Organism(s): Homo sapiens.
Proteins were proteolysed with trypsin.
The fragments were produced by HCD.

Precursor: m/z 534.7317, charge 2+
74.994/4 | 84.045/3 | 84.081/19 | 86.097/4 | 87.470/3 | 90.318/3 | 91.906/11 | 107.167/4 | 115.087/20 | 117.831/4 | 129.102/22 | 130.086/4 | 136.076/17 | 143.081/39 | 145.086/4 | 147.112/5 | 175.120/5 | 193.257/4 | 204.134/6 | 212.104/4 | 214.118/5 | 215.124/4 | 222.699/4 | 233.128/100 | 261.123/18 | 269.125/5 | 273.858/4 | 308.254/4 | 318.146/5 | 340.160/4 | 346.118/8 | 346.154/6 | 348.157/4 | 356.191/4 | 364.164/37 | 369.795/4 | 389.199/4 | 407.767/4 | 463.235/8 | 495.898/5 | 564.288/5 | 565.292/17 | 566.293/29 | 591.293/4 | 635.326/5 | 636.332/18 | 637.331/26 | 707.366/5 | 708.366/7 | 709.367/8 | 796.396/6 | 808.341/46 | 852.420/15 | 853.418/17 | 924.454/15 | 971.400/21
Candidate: PYGC[+57.0215]QVC[+57.0215]GK, probability 0.99
Mods: carbamidomethylation on C4 and carbamidomethylation on C7
Theoretical neutral mass: 1067.4528 Da
Share of listed intensity explained: 50%
Bond coverage: 8 of 8
Neutral mass: 1067.449 Da
Stretches of unproven order: none
Fragment ions: 147.11 y(1), 204.13 y(2), 364.16 y(3), 463.24 y(4), 591.29 y(5), 808.34 y(7), 971.40 y(8), 261.12 b(2), 318.15 b(3), 129.10 y(1)-H2O, 130.09 y(1)-NH3, 346.15 y(3)-H2O, 233.13 a(2), 346.12 int GC[+57.0215]Q, 84.05 imm Q-NH3, 84.08 imm K-NH3, 136.08 imm Y